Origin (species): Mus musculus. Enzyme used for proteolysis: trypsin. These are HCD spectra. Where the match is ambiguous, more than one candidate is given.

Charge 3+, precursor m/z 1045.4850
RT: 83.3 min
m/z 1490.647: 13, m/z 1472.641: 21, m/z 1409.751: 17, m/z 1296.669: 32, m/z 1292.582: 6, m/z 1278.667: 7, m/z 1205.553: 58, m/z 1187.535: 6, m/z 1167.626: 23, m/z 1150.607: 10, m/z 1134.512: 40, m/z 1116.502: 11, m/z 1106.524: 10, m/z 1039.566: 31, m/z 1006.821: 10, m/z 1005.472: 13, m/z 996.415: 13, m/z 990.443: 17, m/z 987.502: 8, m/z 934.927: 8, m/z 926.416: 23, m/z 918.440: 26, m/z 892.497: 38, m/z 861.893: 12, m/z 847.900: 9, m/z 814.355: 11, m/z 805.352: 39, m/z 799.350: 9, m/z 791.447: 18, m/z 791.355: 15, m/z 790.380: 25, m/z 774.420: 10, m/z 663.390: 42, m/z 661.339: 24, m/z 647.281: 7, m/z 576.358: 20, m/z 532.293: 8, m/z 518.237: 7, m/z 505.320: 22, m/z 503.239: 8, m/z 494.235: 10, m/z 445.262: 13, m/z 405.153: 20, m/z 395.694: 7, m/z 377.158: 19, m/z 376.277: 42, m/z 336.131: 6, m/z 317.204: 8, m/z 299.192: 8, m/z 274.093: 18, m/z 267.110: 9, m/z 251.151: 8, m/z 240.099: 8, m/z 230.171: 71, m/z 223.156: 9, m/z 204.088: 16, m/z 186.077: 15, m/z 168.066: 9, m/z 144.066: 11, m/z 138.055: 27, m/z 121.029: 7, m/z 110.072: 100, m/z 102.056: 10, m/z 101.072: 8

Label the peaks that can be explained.
immonium H (110.072), intact tag (230.171), b9 (1205.553), y4 (663.390), y1 (376.277), b8 (1134.512), y6 (892.497), y9 (1296.669), y7 (1039.566), b6 (918.440), b5 (790.380), b4 (661.339), y8 (1167.626), y2 (505.320), y3 (576.358), y5 (791.447), y10 (1409.751), b12-H3PO4 (1490.647), b7 (1005.472), b2 (445.262), b13-H3PO4²⁺ (814.355), b8-H2O (1116.502), a8 (1106.524), y5-NH3 (774.420), y8-NH3 (1150.607), immonium E (102.056), int(HL-CO) (223.156), int(EH) (267.110), b1 (317.204), immonium Q (101.072), int(HL) (251.151), b3 (532.293), y9-H2O (1278.667), b10 (1292.582), b9-H2O (1187.535)

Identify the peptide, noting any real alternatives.
[+229.1629]-SQSEEQSEASS[+79.9663]EHLEQFTQSAEK[+229.1629]
P(correct): 0.95

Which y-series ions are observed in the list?
y1, y2, y3, y4, y5, y6, y7, y8, y9 and y10.

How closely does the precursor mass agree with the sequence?
By calculation the m/z is 1045.4783, which means an error of +6.4 ppm.